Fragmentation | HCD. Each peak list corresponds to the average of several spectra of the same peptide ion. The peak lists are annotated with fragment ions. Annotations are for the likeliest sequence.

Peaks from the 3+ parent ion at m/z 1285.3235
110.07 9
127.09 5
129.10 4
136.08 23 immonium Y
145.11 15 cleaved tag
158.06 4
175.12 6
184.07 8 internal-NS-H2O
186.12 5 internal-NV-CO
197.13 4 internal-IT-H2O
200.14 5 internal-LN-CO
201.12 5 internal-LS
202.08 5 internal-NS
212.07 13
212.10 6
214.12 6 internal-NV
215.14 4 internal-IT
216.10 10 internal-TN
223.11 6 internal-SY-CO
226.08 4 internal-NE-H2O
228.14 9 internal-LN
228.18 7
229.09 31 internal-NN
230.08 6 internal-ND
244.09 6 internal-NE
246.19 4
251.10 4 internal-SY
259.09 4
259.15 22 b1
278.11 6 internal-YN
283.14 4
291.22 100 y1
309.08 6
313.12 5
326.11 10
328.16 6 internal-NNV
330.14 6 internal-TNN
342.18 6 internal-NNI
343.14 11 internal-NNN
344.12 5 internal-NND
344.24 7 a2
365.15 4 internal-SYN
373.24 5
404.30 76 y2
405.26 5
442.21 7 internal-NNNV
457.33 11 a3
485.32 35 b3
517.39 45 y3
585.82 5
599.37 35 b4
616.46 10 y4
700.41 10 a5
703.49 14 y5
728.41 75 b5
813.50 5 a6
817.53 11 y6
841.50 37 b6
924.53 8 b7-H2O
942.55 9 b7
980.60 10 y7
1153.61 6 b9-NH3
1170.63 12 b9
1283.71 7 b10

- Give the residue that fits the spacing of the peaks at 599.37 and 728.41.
  Observed difference: 129.04. Matching residue: glutamate (E). Residue mass: 129.04.

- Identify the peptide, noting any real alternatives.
  1. (itraq4)-NLLNEITNNINNNVLSYNNNTNNDYNSVILK(itraq4) 99%

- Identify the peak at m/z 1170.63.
  The ion at m/z 1170.63 is b9, corresponding to the first 9 residues (NLLNEITNN), charge 1+.